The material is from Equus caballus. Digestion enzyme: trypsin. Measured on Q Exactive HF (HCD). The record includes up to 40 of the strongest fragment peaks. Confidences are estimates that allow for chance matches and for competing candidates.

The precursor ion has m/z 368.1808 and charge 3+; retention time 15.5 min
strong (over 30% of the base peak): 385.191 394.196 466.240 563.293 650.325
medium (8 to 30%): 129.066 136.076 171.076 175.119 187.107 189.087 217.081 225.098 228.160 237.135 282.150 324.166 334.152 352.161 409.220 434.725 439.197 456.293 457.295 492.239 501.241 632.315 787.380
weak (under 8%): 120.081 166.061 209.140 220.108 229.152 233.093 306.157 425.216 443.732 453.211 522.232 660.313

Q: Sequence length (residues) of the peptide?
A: It contains 10 residues.

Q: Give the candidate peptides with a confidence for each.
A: TDVHSPGSFR
Confidence: very high, 99%
Close rivals: none found

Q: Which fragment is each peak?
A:
m/z 175.12: y1
m/z 409.22: y3
m/z 466.24: y4
m/z 563.29: y5
m/z 282.15: y5++
m/z 650.33: y6
m/z 787.38: y7
m/z 394.20: y7++
m/z 443.73: y8++
m/z 501.24: y9++
m/z 217.08: b2
m/z 453.21: b4
m/z 632.32: y6-H2O
m/z 385.19: y7-H2O++
m/z 434.73: y8-H2O++
m/z 492.24: y9-H2O++
m/z 522.23: b5-H2O
m/z 189.09: a2
m/z 425.22: a4
m/z 209.14: int. VH-CO
m/z 225.10: int. HS
m/z 237.14: int. VH
m/z 306.16: int. VHS-H2O
m/z 324.17: int. VHS
m/z 352.16: int. DVH
m/z 120.08: imm. F

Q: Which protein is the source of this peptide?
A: Neprilysin (MME, F7B8E7), residues 709 to 718.

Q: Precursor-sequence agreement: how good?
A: Error in ppm: +0.2 (calculated m/z 368.1807).

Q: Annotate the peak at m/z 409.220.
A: m/z 409.220 corresponds to y3, i.e. the last 3 residues (SFR), charge 1+.